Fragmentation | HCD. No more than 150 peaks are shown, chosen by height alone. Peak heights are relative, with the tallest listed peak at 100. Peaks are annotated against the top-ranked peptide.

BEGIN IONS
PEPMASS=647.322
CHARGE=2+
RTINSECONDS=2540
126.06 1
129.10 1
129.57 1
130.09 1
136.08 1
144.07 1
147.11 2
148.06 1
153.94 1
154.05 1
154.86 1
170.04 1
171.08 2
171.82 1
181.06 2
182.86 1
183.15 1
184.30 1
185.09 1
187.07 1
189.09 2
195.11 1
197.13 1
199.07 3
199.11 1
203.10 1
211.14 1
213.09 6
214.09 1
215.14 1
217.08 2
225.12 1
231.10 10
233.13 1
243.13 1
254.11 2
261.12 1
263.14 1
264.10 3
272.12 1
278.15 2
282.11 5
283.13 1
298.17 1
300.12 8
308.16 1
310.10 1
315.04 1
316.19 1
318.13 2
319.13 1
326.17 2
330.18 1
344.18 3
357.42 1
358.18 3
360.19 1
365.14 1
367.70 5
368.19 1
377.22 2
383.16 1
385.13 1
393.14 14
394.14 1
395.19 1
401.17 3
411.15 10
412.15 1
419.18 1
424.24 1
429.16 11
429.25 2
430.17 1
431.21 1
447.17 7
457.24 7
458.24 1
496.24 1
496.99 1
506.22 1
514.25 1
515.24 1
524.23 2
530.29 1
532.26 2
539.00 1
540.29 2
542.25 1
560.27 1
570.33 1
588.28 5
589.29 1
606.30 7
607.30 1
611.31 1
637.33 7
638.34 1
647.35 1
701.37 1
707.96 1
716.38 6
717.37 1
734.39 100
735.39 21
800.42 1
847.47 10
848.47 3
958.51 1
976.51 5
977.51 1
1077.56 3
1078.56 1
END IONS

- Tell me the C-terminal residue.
  Lysine (K).

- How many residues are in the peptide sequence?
  Residues: 11.

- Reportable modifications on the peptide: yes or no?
  Negative.

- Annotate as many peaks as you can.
  - 734.39: y6
- 735.39: y6 isotope
- 429.16: b4-H2O
- 847.47: y7
- 231.10: internal TE
- 300.12: b3-H2O
- 447.17: b4
- 457.24: internal PPYV
- 637.33: y5
- 213.09: internal TE-H2O
- 588.28: internal PPYVM
- 976.51: y8
- 367.70: y6++
- 1077.56: y9
- 358.18: internal PPY
- 199.07: b2-H2O
- 848.47: y7 isotope
- 344.18: internal TEI
- 318.13: b3
- 377.22: y3
- 326.17: internal TEI-H2O
- 278.15: y2
- 540.29: y4
- 147.11: y1
- 189.09: a2
- 217.08: b2
- 958.51: y8-H2O
- 360.19: y3-NH3
- 243.13: internal EI
- 638.34: y5 isotope
- 203.10: internal TE-CO
- 542.25: b5-H2O
- 215.14: internal EI-CO
- 136.08: immonium Y
- 261.12: y2-NH3
- 589.29: internal PPYVM isotope
- 431.21: internal STEI
- 430.17: b4-H2O isotope
- 1078.56: y9 isotope
- 419.18: a4
- 129.10: y1-H2O
- 424.24: y7++
- 977.51: y8 isotope
- 225.12: internal EI-H2O
- 530.29: y9-H2O++
- 458.24: internal PPYV isotope
- 183.15: internal IP-CO
- 263.14: internal YV
- 319.13: b3 isotope
- 214.09: internal TE-H2O isotope
- 211.14: internal IP
- 130.09: y1-NH3
- 195.11: internal PP

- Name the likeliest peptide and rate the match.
  ESTEIPPYVMK - very strong

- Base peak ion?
  Ion y6 is the peak at m/z 734.39: the last 6 residues (PPYVMK), charge 1+.

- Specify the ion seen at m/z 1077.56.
  At m/z 1077.56 the ion is y9, which denotes the last 9 residues (TEIPPYVMK), charge 1+.